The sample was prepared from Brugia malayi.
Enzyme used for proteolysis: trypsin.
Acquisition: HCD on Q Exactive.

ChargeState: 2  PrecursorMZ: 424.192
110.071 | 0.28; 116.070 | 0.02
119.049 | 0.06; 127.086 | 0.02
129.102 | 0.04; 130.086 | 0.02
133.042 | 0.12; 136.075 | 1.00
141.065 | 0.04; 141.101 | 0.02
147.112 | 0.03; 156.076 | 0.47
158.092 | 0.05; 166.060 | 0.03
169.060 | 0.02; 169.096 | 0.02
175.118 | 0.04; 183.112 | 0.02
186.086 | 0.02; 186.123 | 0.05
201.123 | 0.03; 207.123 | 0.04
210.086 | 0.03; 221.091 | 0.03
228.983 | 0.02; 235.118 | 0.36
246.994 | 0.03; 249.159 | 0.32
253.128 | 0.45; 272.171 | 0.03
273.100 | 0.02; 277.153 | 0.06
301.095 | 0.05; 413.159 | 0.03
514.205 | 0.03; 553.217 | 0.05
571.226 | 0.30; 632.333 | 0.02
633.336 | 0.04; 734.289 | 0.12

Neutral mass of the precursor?
846.369 Da, obtained as 2 × (m/z − 1.00728).

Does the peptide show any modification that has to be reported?
Reportable modification: yes; carbamidomethylation on C5.

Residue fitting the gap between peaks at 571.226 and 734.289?
The gap comes to 163.063. The residue that fits is tyrosine (Y), residue mass 163.063.

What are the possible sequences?
LYGTC[Carbamidomethyl]PH (prob. 99%)

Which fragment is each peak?
156.076 y1
253.128 y2
413.159 y3
514.205 y4
571.226 y5
734.289 y6
277.153 b2
235.118 y2-H2O
553.217 y5-H2O
249.159 a2
221.091 int(YG)
110.071 imm H
133.042 imm C(cam)
136.075 imm Y